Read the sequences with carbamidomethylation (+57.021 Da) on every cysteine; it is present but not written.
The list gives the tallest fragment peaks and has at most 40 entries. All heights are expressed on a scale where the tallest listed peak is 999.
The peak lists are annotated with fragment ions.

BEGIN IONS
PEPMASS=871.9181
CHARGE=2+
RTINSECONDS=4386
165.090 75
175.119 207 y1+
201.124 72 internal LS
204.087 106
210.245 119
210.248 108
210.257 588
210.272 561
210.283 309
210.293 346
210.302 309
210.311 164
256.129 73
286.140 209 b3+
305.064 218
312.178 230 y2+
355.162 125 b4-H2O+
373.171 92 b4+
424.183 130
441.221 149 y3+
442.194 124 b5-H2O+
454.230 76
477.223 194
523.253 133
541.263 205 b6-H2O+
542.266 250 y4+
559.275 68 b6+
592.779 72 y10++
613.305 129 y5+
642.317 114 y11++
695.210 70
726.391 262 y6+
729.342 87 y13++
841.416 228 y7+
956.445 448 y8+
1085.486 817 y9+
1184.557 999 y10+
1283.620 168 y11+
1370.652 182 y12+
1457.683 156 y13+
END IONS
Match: DGLSSVVEDDLATEHR
Chance of being right: 99%
Other contenders: none found
PTMs: none
Calculated mass: 1741.8119 Da
Precursor error: +5.6 ppm
Explained intensity: 60%
Backbone bonds with an ion: 13 of 15
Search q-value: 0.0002
Organism: Mus musculus
Observed mass: 1741.822 Da

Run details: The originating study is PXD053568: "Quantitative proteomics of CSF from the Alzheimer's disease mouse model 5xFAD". The sample under study is from Mus musculus. Sample details: material: cerebrospinal fluid. The protease here was trypsin. Recorded with HCD fragmentation (instrument: Q Exactive HF).